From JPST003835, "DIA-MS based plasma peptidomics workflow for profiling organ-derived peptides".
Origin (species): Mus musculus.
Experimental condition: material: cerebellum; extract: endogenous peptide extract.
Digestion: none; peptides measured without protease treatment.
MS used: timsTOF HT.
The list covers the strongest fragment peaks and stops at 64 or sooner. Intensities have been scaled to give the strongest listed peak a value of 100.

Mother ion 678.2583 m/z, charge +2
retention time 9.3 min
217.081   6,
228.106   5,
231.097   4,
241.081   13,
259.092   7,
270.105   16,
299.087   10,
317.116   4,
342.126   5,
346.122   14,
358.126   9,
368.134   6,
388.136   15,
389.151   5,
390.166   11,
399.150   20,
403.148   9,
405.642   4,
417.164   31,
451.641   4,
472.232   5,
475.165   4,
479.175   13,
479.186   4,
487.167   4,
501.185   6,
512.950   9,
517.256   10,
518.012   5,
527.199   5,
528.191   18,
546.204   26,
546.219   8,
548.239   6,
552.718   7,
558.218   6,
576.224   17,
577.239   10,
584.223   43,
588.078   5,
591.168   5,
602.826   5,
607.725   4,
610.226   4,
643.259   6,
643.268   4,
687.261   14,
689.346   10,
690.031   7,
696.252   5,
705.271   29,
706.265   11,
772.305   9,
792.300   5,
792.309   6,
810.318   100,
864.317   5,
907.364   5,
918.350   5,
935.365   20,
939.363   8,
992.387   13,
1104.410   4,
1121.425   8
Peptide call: ASEEEPEYGEES [0.99]
Calculated mass: 1354.5048 Da
Precursor error: -2.1 ppm
Bond coverage: 7 of 11
Protein's organism: Mus musculus
Residues the ladder does not order: A1-E4, E11-S12
Fragment matches: 217.081 (y2-H2O) | 231.097 (int(EE-CO)) | 241.081 (int(EE-H2O)) | 259.092 (int(EE)) | 270.105 (b3-H2O) | 346.122 (y3-H2O) | 388.136 (int(EEE)) | 390.166 (int(PEY)) | 399.150 (b4-H2O) | 403.148 (y4-H2O) | 417.164 (b4) | 475.165 (int(SEEE)) | 479.175 (int(EYGE)) | 528.191 (b5-H2O) | 546.204 (b5) | 584.223 (y5) | 643.259 (b6) | 705.271 (int(PEYGEE)) | 772.305 (b7) | 792.309 (y7-H2O) | 810.318 (y7) | 935.365 (b8) | 939.363 (y8) | 992.387 (b9) | 1121.425 (b10)